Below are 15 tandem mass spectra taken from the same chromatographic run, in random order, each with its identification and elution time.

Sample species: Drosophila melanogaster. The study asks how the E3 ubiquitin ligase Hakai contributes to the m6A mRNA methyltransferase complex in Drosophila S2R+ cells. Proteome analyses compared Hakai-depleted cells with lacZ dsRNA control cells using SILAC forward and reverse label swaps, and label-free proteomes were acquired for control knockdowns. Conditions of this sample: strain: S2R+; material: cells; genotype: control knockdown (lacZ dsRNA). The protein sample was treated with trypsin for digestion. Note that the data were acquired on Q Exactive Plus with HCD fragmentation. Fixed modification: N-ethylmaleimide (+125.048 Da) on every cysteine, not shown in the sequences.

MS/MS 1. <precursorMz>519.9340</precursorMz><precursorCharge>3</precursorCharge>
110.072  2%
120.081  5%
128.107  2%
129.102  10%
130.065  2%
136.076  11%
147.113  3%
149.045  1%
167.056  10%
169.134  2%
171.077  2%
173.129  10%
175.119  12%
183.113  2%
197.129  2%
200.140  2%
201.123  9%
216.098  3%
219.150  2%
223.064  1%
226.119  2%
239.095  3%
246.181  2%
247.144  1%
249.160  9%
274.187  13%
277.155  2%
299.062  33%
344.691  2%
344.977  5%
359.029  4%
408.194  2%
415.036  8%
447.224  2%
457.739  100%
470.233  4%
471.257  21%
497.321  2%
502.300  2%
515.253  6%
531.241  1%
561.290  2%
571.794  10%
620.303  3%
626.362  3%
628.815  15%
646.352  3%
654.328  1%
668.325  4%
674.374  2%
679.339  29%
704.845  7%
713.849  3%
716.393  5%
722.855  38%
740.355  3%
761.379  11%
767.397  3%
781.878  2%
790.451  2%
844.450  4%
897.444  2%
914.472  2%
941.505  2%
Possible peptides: {"ISTNLDPEIERDR": "99%"}
Marked peaks:
- 175.119: y1
- 344.691: y5^2+
- 914.472: y7
- 457.739: y7^2+
- 515.253: y8^2+
- 571.794: y9^2+
- 628.815: y10^2+
- 679.339: y11^2+
- 722.855: y12^2+
- 201.123: b2
- 897.444: y7-17
- 620.303: y10-17^2+
- 713.849: y12-18^2+
- 183.113: b2-18
- 173.129: a2
- 216.098: internal TN
- 740.355: internal PEIERD
Looks chimeric with: VPQDVIDVR (2+), giving b2 197.129, y2 274.187, y4 502.300, y6 716.393, b7 767.397, y7 844.450, y8 941.505
RT: 93.3 min

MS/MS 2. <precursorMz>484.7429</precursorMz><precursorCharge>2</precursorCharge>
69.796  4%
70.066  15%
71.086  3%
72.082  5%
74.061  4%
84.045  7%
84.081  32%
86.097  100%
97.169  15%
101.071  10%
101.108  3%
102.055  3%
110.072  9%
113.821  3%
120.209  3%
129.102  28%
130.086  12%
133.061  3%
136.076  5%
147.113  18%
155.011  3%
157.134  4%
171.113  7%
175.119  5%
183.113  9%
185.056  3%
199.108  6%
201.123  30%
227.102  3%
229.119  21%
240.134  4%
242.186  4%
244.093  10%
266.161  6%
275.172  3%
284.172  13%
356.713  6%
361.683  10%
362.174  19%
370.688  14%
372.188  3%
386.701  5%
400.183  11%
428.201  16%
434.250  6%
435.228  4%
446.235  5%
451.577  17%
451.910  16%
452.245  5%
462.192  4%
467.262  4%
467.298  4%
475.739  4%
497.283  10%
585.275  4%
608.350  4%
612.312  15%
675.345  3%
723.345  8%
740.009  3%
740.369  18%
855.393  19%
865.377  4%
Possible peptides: {"LDQDNVHK": "99%"}
Marked peaks:
- 147.113: y1
- 284.172: y2
- 497.283: y4
- 612.312: y5
- 740.369: y6
- 370.688: y6^2+
- 855.393: y7
- 428.201: y7^2+
- 229.119: b2
- 129.102: y1-18
- 130.086: y1-17
- 266.161: y2-18
- 723.345: y6-17
- 361.683: y6-18^2+
- 362.174: y6-17^2+
- 201.123: a2
- 475.739: parent-18^2+
- 244.093: internal DQ
- 72.082: imm(V)
- 84.045: imm(Q-17)
- 84.081: imm(K-17)
- 86.097: imm(L/I)
- 101.071: imm(Q)
- 101.108: imm(K)
- 110.072: imm(H)
RT: 15.2 min

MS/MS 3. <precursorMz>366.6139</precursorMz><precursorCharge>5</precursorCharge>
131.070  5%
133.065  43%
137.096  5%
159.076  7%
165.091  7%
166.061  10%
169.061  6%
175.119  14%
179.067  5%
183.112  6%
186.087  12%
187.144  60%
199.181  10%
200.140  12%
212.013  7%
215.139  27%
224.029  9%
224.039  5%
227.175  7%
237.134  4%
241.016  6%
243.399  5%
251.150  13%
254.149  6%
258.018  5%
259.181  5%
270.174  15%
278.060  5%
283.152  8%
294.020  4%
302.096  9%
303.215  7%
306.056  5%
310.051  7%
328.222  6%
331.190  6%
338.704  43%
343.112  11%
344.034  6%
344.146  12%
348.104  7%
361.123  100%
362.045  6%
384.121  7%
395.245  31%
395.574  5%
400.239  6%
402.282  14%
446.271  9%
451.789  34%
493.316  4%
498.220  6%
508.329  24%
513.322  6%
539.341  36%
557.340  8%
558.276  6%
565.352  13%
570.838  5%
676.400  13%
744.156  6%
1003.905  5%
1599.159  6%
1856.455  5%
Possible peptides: {"TILDDAANLLIHHVKR": "99%"}
Marked peaks:
- 175.119: y1
- 303.215: y2
- 402.282: y3
- 539.341: y4
- 270.174: y4^2+
- 676.400: y5
- 338.704: y5^2+
- 395.245: y6^2+
- 451.789: y7^2+
- 508.329: y8^2+
- 565.352: y9^2+
- 215.139: b2
- 328.222: b3
- 558.276: b5
- 187.144: a2
- 186.087: internal AN
- 199.181: internal IL-28
- 227.175: internal IL
- 237.134: internal HV
- 251.150: internal IH
- 302.096: internal DDA
- 344.146: internal LDD
RT: 186.1 min

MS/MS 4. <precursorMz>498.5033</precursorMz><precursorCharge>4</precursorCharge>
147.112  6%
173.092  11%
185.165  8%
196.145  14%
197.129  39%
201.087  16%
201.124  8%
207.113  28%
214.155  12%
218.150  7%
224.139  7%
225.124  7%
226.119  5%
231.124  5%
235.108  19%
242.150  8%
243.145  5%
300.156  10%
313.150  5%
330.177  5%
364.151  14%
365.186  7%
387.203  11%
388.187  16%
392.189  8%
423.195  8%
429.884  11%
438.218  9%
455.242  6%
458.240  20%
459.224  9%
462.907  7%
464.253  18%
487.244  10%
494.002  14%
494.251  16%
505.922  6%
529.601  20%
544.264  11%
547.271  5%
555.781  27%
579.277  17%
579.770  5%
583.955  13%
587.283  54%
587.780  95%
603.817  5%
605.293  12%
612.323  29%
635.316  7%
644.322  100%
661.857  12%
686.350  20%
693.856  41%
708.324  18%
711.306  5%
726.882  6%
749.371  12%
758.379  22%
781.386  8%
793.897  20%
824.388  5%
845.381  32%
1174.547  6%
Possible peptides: {"QLYAEVISNKHEDVM(+15.99)AK": "99%"}
Marked peaks:
- 147.112: y1
- 218.150: y2
- 365.186: y3
- 464.253: y4
- 579.277: y5
- 708.324: y6
- 845.381: y7
- 423.195: y7^2+
- 487.244: y8^2+
- 544.264: y9^2+
- 1174.547: y10
- 587.780: y10^2+
- 392.189: y10^3+
- 644.322: y11^2+
- 429.884: y11^3+
- 693.856: y12^2+
- 462.907: y12^3+
- 758.379: y13^2+
- 505.922: y13^3+
- 793.897: y14^2+
- 529.601: y14^3+
- 583.955: y15^3+
- 438.218: y15^4+
- 242.150: b2
- 605.293: b5
- 201.124: y2-17
- 781.386: y7-64
- 455.242: y8-64^2+
- 555.781: y10-64^2+
- 612.323: y11-64^2+
- 635.316: y11-18^2+
- 661.857: y12-64^2+
- 749.371: y13-18^2+
- 224.139: b2-18
- 225.124: b2-17
- 387.203: b3-18
- 388.187: b3-17
- 458.240: b4-18
- 459.224: b4-17
- 587.283: b5-18
- 686.350: b6-18
- 214.155: a2
- 494.002: parent-18^4+
- 494.251: parent-17^4+
- 173.092: internal AE-28
- 201.087: internal AE
- 207.113: internal YA-28
- 235.108: internal YA
- 243.145: internal NK
- 300.156: internal AEV
- 330.177: internal SNK
- 364.151: internal YAE
RT: 86.5 min

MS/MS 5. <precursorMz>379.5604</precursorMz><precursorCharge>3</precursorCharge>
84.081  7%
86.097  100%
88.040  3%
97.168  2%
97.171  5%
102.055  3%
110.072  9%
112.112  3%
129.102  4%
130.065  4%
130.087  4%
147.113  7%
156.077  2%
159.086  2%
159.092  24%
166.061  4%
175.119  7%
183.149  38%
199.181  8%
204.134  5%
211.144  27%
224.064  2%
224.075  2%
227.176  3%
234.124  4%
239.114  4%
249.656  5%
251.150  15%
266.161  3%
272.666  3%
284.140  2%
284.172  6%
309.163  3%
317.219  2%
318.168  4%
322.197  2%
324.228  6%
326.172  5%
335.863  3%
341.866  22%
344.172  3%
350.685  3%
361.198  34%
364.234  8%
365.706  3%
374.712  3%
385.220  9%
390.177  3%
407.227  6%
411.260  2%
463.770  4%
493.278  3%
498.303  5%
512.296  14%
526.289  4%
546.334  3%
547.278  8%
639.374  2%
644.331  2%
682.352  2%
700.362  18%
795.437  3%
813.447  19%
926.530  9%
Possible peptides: {"IPLLSDLTHK": "99%"}
Marked peaks:
- 147.113: y1
- 284.172: y2
- 385.220: y3
- 498.303: y4
- 249.656: y4^2+
- 700.362: y6
- 350.685: y6^2+
- 813.447: y7
- 407.227: y7^2+
- 926.530: y8
- 463.770: y8^2+
- 512.296: y9^2+
- 341.866: y9^3+
- 211.144: b2
- 324.228: b3
- 639.374: b6
- 129.102: y1-18
- 130.087: y1-17
- 266.161: y2-18
- 682.352: y6-18
- 795.437: y7-18
- 183.149: a2
- 199.181: internal LL-28
- 227.176: internal LL
- 239.114: internal TH
- 411.260: internal PLLS
- 526.289: internal PLLSD
- 84.081: imm(K-17)
- 86.097: imm(L/I)
- 88.040: imm(D)
- 110.072: imm(H)
RT: 137.2 min

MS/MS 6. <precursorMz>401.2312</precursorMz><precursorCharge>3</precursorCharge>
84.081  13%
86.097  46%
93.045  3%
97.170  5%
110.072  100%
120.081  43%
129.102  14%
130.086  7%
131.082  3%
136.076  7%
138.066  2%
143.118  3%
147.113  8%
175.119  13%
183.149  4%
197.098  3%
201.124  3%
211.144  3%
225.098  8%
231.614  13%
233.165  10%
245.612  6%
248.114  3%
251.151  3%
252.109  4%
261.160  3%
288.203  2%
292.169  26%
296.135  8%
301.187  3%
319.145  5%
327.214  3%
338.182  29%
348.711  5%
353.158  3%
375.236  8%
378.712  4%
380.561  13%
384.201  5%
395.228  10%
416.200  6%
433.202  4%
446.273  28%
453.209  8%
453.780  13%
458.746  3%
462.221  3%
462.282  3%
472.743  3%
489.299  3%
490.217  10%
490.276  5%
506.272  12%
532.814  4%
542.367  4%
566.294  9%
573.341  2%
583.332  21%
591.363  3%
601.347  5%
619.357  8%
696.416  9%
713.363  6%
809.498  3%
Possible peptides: {"HSAPILHASLR": "99%"}
Marked peaks:
- 175.119: y1
- 288.203: y2
- 375.236: y3
- 446.273: y4
- 583.332: y5
- 292.169: y5^2+
- 696.416: y6
- 348.711: y6^2+
- 809.498: y7
- 453.780: y8^2+
- 489.299: y9^2+
- 532.814: y10^2+
- 225.098: b2
- 296.135: b3
- 197.098: b4^2+
- 506.272: b5
- 619.357: b6
- 378.712: b7^2+
- 601.347: b6-18
- 591.363: a6
- 395.228: parent-18^3+
- 183.149: internal PI-28
- 201.124: internal SL
- 211.144: internal PI
- 251.151: internal LH
- 86.097: imm(L/I)
- 110.072: imm(H)
Looks chimeric with: HNTHFLDYR (3+), giving b2 252.109, y2 338.182, b3 353.158, y3 453.209, b4 490.217, y4 566.294, y5 713.363
RT: 63.3 min

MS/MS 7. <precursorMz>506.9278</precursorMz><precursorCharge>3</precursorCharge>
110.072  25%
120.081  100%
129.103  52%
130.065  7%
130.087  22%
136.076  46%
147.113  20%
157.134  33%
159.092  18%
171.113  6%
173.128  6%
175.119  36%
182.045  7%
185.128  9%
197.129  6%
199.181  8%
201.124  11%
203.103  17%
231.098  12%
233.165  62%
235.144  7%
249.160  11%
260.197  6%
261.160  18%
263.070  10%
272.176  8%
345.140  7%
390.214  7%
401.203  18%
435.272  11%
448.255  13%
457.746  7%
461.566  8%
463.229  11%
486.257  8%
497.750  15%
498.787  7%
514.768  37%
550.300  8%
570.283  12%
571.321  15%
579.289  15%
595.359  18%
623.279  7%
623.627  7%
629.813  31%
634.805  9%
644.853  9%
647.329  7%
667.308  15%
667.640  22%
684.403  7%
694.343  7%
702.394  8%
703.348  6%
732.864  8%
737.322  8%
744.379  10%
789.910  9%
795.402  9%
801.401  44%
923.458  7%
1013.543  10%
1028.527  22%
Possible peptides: {"LFTEGGIGGHDFLR": "99%"}
Marked peaks:
- 175.119: y1
- 435.272: y3
- 550.300: y4
- 744.379: y6
- 801.401: y7
- 401.203: y7^2+
- 457.746: y8^2+
- 486.257: y9^2+
- 1028.527: y10
- 514.768: y10^2+
- 579.289: y11^2+
- 629.813: y12^2+
- 703.348: y13^2+
- 261.160: b2
- 570.283: y11-18^2+
- 694.343: y13-18^2+
- 233.165: a2
- 171.113: internal GI
- 203.103: internal TE-28
- 231.098: internal TE
- 345.140: internal TEGG
- 110.072: imm(H)
- 120.081: imm(F)
RT: 139.1 min

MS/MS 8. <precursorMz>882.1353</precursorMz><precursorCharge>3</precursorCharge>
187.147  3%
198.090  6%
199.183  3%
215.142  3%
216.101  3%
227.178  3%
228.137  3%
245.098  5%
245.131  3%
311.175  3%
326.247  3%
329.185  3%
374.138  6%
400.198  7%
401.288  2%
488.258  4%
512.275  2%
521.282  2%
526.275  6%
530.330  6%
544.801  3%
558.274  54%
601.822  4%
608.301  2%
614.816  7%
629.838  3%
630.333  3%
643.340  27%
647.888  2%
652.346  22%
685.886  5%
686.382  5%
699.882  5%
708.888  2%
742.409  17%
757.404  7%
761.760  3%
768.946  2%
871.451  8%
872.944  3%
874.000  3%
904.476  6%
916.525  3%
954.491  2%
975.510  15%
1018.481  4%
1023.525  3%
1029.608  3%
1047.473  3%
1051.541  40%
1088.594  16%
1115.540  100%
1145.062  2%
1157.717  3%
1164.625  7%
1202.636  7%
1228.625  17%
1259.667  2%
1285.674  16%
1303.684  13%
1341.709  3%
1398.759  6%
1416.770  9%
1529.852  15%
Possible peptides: {"YVHPFIFALNTIIPM(+15.99)EPDEILR": "99%"}
Marked peaks:
- 401.288: y3
- 530.330: y4
- 742.409: y6
- 871.451: y7
- 1018.481: y8
- 1115.540: y9
- 558.274: y9^2+
- 1228.625: y10
- 614.816: y10^2+
- 1341.709: y11
- 400.198: b3
- 757.404: b6
- 904.476: b7
- 975.510: b8
- 488.258: b8^2+
- 1088.594: b9
- 544.801: b9^2+
- 1202.636: b10
- 601.822: b10^2+
- 1303.684: b11
- 652.346: b11^2+
- 1416.770: b12
- 708.888: b12^2+
- 1529.852: b13
- 954.491: y8-64
- 1051.541: y9-64
- 526.275: y9-64^2+
- 1164.625: y10-64
- 245.131: b2-18
- 1285.674: b11-18
- 643.340: b11-18^2+
- 1398.759: b12-18
- 699.882: b12-18^2+
- 374.138: internal PM(+15.99)E
RT: 214.2 min

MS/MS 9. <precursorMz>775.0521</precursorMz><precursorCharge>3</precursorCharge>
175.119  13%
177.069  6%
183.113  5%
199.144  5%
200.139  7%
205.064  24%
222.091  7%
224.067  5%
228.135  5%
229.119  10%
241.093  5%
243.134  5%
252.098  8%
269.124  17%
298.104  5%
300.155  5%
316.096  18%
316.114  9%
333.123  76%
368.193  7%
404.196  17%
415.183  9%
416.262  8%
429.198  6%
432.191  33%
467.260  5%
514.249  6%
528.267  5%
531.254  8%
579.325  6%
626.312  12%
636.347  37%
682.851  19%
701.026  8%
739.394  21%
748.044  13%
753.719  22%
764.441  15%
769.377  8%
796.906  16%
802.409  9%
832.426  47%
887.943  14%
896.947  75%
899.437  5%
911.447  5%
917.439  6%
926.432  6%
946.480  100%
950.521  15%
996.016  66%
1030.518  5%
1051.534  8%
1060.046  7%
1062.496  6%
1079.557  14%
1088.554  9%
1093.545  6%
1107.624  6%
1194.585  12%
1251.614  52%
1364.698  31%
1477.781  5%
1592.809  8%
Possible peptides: {"M(+15.99)GQVVEADILGDEWKGYQLR": "99%"}
Marked peaks:
- 175.119: y1
- 416.262: y3
- 579.325: y4
- 636.347: y5
- 764.441: y6
- 950.521: y7
- 1079.557: y8
- 1194.585: y9
- 1251.614: y10
- 626.312: y10^2+
- 1364.698: y11
- 682.851: y11^2+
- 1477.781: y12
- 739.394: y12^2+
- 1592.809: y13
- 796.906: y13^2+
- 832.426: y14^2+
- 896.947: y15^2+
- 946.480: y16^2+
- 996.016: y17^2+
- 1060.046: y18^2+
- 1088.554: y19^2+
- 205.064: b2
- 333.123: b3
- 432.191: b4
- 531.254: b5
- 887.943: y15-18^2+
- 1051.534: y18-17^2+
- 269.124: b3-64
- 316.096: b3-17
- 368.193: b4-64
- 467.260: b5-64
- 177.069: a2
- 404.196: a4
- 753.719: parent-64^3+
- 769.377: parent-17^3+
- 199.144: internal VV
- 200.139: internal QV-28
- 228.135: internal QV
- 229.119: internal VE
- 298.104: internal EAD-18
- 300.155: internal VEA
- 316.114: internal EAD
- 415.183: internal VEAD
- 429.198: internal EADI
RT: 175.7 min

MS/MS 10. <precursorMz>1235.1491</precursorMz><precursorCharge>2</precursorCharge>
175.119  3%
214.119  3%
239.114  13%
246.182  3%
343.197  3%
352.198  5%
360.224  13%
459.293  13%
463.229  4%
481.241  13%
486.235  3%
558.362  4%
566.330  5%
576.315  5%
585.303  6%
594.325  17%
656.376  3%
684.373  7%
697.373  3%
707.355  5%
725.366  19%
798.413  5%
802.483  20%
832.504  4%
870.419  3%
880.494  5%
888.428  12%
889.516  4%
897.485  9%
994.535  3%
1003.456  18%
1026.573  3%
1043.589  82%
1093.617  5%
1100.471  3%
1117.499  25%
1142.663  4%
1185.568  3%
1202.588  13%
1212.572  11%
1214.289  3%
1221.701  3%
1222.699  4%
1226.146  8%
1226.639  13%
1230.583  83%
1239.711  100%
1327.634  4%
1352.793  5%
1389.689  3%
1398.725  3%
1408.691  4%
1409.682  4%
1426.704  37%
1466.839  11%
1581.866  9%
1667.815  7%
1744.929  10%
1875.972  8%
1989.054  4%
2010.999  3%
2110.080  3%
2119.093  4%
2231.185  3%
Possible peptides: {"HTIELMYDNIPVPGSPFVVNVK": "99%"}
Marked peaks:
- 246.182: y2
- 360.224: y3
- 459.293: y4
- 558.362: y5
- 802.483: y7
- 889.516: y8
- 1043.589: y10
- 1142.663: y11
- 1239.711: y12
- 1352.793: y13
- 1466.839: y14
- 1581.866: y15
- 1744.929: y16
- 1875.972: y17
- 1989.054: y18
- 2231.185: y20
- 239.114: b2
- 352.198: b3
- 481.241: b4
- 594.325: b5
- 725.366: b6
- 888.428: b7
- 1003.456: b8
- 1117.499: b9
- 1230.583: b10
- 1327.634: b11
- 1426.704: b12
- 1667.815: b15
- 2010.999: b18
- 2110.080: b19
- 343.197: y3-17
- 1221.701: y12-18
- 463.229: b4-18
- 576.315: b5-18
- 707.355: b6-18
- 870.419: b7-18
- 1100.471: b9-17
- 1212.572: b10-18
- 1408.691: b12-18
- 1409.682: b12-17
- 566.330: a5
- 697.373: a6
- 1202.588: a10
- 1226.146: parent-18^2+
- 1226.639: parent-17^2+
- 214.119: internal VN
- 486.235: internal PGSPF
- 585.303: internal PGSPFV
- 656.376: internal PFVVNV
RT: 209.8 min

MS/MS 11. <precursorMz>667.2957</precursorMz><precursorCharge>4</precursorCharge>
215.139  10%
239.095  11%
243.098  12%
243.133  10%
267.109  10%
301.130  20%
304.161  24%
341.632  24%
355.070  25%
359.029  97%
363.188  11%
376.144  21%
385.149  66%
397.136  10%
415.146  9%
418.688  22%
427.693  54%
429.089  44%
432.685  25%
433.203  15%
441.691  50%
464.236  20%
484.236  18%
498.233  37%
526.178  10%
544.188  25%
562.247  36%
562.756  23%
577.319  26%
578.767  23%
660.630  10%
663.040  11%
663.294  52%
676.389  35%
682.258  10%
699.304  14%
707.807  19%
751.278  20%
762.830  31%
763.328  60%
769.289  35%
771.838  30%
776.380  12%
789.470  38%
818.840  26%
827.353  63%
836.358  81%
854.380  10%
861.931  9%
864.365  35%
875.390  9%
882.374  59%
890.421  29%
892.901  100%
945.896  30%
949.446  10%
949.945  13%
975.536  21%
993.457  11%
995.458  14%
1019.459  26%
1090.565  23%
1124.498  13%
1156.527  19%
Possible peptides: {"YHEHDSLLEQEEHENLTEEER": "99%"}
Marked peaks:
- 304.161: y2
- 433.203: y3
- 562.247: y4
- 663.294: y5
- 776.380: y6
- 890.421: y7
- 1019.459: y8
- 1156.527: y9
- 578.767: y9^2+
- 707.807: y11^2+
- 771.838: y12^2+
- 836.358: y13^2+
- 892.901: y14^2+
- 949.446: y15^2+
- 301.130: b2
- 682.258: b5
- 341.632: b5^2+
- 769.289: b6
- 385.149: b6^2+
- 882.374: b7
- 441.691: b7^2+
- 995.458: b8
- 498.233: b8^2+
- 1124.498: b9
- 562.756: b9^2+
- 945.896: b15^2+
- 762.830: y12-18^2+
- 763.328: y12-17^2+
- 827.353: y13-18^2+
- 751.278: b6-18
- 376.144: b6-18^2+
- 864.365: b7-18
- 432.685: b7-18^2+
- 854.380: a7
- 663.040: parent-17^4+
- 215.139: internal LT
- 243.133: internal LE
- 267.109: internal HE
- 949.945: y15^2+ M+1
RT: 92.1 min

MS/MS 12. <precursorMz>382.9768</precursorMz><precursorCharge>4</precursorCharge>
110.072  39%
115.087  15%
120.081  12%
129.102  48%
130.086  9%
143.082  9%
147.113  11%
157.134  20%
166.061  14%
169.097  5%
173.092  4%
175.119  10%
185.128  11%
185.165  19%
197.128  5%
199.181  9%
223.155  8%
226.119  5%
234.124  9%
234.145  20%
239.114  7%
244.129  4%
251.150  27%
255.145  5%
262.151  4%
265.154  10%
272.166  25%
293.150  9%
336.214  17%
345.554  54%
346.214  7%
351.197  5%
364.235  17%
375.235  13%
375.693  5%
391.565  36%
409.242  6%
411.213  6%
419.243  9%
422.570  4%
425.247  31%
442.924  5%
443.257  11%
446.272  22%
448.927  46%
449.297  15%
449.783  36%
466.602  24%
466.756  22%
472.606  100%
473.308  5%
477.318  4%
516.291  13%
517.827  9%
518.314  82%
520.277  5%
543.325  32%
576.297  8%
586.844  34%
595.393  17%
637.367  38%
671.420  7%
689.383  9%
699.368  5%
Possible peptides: {"LAATHHFRPIIPR": "99%"}
Marked peaks:
- 175.119: y1
- 595.393: y5
- 449.783: y7^2+
- 518.314: y8^2+
- 586.844: y9^2+
- 391.565: y9^3+
- 637.367: y10^2+
- 425.247: y10^3+
- 448.927: y11^3+
- 472.606: y12^3+
- 185.128: b2
- 255.145: y2-17
- 157.134: a2
- 115.087: internal AA-28
- 143.082: internal AA
- 173.092: internal AT
- 226.119: internal AAT-18
- 239.114: internal TH
- 244.129: internal AAT
- 110.072: imm(H)
- 120.081: imm(F)
RT: 79.0 min

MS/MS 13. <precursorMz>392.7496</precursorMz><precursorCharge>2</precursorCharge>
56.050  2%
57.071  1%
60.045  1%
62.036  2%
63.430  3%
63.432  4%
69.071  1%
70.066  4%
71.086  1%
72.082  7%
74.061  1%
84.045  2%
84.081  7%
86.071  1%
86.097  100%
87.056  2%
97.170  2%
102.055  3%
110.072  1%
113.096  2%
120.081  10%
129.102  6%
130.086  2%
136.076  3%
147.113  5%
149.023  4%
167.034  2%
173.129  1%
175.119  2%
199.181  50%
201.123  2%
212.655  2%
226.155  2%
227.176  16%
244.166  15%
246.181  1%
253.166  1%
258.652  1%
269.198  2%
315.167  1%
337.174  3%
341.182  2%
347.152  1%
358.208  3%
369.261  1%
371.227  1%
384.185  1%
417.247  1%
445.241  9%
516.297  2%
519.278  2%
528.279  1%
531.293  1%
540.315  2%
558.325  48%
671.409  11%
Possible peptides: {"LLLSNPK": "99%"}
Marked peaks:
- 147.113: y1
- 244.166: y2
- 358.208: y3
- 445.241: y4
- 558.325: y5
- 671.409: y6
- 227.176: b2
- 129.102: y1-18
- 130.086: y1-17
- 226.155: y2-18
- 341.182: y3-17
- 540.315: y5-18
- 199.181: a2
- 173.129: internal LS-28
- 201.123: internal LS
- 315.167: internal LSN
- 60.045: imm(S)
- 70.066: imm(P)
- 84.081: imm(K-17)
- 86.097: imm(L/I)
- 87.056: imm(N)
RT: 71.4 min

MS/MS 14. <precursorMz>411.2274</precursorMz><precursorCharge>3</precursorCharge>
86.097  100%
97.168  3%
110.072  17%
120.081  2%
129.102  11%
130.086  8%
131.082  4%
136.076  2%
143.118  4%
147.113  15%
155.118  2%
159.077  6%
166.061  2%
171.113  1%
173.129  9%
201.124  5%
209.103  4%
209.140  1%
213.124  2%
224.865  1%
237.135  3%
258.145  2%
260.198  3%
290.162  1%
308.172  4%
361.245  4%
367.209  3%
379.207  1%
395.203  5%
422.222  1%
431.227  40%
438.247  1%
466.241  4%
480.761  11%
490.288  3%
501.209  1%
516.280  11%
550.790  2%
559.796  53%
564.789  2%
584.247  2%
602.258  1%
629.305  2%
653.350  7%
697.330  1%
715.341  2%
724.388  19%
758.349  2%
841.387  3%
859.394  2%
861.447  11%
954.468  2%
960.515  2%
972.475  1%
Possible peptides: {"LSAVHAYETLK": "99%"}
Marked peaks:
- 147.113: y1
- 260.198: y2
- 361.245: y3
- 490.288: y4
- 653.350: y5
- 724.388: y6
- 861.447: y7
- 431.227: y7^2+
- 960.515: y8
- 480.761: y8^2+
- 516.280: y9^2+
- 559.796: y10^2+
- 201.124: b2
- 972.475: b9
- 129.102: y1-18
- 130.086: y1-17
- 237.135: y4-17^2+
- 422.222: y7-18^2+
- 550.790: y10-18^2+
- 954.468: b9-18
- 173.129: a2
- 131.082: internal SA-28
- 143.118: internal AV-28
- 159.077: internal SA
- 171.113: internal AV
- 209.103: internal HA
- 258.145: internal SAV
- 308.172: internal AVH
- 379.207: internal AVHA
- 395.203: internal SAVH
- 501.209: internal HAYE
- 86.097: imm(L/I)
- 110.072: imm(H)
- 136.076: imm(Y)
RT: 85.4 min

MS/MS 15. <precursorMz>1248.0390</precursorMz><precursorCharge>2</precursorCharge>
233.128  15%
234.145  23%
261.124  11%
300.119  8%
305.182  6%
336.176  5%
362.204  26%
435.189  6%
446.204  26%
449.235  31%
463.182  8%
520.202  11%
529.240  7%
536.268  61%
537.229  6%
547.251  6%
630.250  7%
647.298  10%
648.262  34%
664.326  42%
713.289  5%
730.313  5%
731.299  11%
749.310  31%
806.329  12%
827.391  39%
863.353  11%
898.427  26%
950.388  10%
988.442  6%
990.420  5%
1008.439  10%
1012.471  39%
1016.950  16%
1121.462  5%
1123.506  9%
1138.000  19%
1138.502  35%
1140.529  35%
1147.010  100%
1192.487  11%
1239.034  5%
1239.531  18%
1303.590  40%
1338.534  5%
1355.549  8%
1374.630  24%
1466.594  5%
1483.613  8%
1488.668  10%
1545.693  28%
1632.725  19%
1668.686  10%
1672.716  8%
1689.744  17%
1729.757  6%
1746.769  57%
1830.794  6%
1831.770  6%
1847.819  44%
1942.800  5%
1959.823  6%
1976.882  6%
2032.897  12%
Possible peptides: {"SDPYGQTGGSGNAYQNAYQSSGASK": "99%"}
Marked peaks:
- 234.145: y2
- 305.182: y3
- 362.204: y4
- 449.235: y5
- 536.268: y6
- 664.326: y7
- 827.391: y8
- 898.427: y9
- 1012.471: y10
- 1140.529: y11
- 1303.590: y12
- 1374.630: y13
- 1488.668: y14
- 1545.693: y15
- 1632.725: y16
- 1689.744: y17
- 1746.769: y18
- 1847.819: y19
- 988.442: y20^2+
- 2032.897: y21
- 1016.950: y21^2+
- 1147.010: y23^2+
- 300.119: b3
- 463.182: b4
- 520.202: b5
- 648.262: b6
- 749.310: b7
- 806.329: b8
- 863.353: b9
- 950.388: b10
- 1192.487: b13
- 1355.549: b14
- 1483.613: b15
- 1668.686: b17
- 1959.823: b19
- 647.298: y7-17
- 1123.506: y11-17
- 1672.716: y17-17
- 1729.757: y18-17
- 1830.794: y19-17
- 1008.439: y21-17^2+
- 1138.000: y23-18^2+
- 1138.502: y23-17^2+
- 630.250: b6-18
- 731.299: b7-18
- 1338.534: b14-17
- 1466.594: b15-17
- 1942.800: b19-17
- 435.189: a4
- 1239.034: parent-18^2+
- 1239.531: parent-17^2+
- 233.128: internal PY-28
- 261.124: internal PY
- 446.204: internal PYGQ
- 547.251: internal PYGQT
RT: 80.5 min